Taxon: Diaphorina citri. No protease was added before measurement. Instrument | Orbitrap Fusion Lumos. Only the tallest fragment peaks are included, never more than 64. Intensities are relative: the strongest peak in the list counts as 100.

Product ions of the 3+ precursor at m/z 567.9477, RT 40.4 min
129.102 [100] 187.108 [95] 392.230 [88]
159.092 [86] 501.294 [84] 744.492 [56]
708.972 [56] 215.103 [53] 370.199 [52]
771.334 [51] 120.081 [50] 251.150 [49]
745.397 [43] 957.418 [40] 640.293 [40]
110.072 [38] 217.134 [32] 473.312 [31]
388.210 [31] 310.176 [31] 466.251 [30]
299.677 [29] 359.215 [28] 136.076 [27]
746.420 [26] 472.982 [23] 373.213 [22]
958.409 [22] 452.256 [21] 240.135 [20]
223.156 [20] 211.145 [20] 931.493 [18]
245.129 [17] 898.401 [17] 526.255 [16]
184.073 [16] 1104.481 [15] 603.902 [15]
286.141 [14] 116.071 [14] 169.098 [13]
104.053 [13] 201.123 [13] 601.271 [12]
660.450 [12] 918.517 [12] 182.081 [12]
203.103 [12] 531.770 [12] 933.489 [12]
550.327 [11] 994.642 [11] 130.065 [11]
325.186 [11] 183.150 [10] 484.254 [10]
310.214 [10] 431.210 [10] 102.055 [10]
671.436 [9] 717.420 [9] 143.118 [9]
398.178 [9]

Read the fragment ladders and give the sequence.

Precursor m/z = 567.9477, charge = 3+, neutral mass = 1700.821 Da.

y series read C-terminus first; origin at water plus a proton (19.018):
y1 182.081: +163.063 = Y
y2 310.176: +128.095 = K
y4 526.255: +216.079 = maybe C + L/I, or D + T, or E + S; order not shown
y5 640.293: +114.038 = N
y6 771.334: +131.041 = M
y7 957.418: +186.084 = W
y8 1104.481: +147.063 = F
From: last y ion; to: whole peptide (MH+); difference: 597.35 = residues not identified by this step

Reading from the N-terminal end, the b series starts at a proton (1.007):
b2 251.150: +250.143 = maybe H + L/I; order not shown
b3 388.210: +137.060 = H
b4 501.294: +113.084 = L/I
b 931.493: +430.199 = residues not identified by this step

Joining the ladders at b 501.294 and y 1104.481: 97.06 = P

These singly charged ions give only part of the sequence: [250.143]HLPFWMN[216.079]KY. Mass does not tell L from I, so L stands for either.

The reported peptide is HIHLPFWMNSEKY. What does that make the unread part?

The gap of 250.143 is HI, calculated 250.143.
The gap of 216.079 is SE, calculated 216.075.
Total: 1700.813 Da calculated, 1700.821 Da from the precursor.

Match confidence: confident, 99%
Peaks accounted for: {"imm(W)": 159.092, "b4": 501.294, "b3-H2O": 370.199, "y6": 771.334, "imm(F)": 120.081, "b2": 251.150, "y7": 957.418, "y5": 640.293, "imm(H)": 110.072, "internal PF-CO": 217.134, "b3": 388.210, "y2": 310.176, "b7++": 466.251, "b5++": 299.677, "imm(Y)": 136.076, "b6++": 373.213, "a2": 223.156, "internal LP": 211.145, "b7": 931.493, "internal PF": 245.129, "y4": 526.255, "y8": 1104.481, "imm(M)": 104.053, "y9++": 601.271, "y1": 182.081, "b8++": 531.770, "internal LP-CO": 183.150, "internal PFW": 431.210, "imm(E)": 102.055}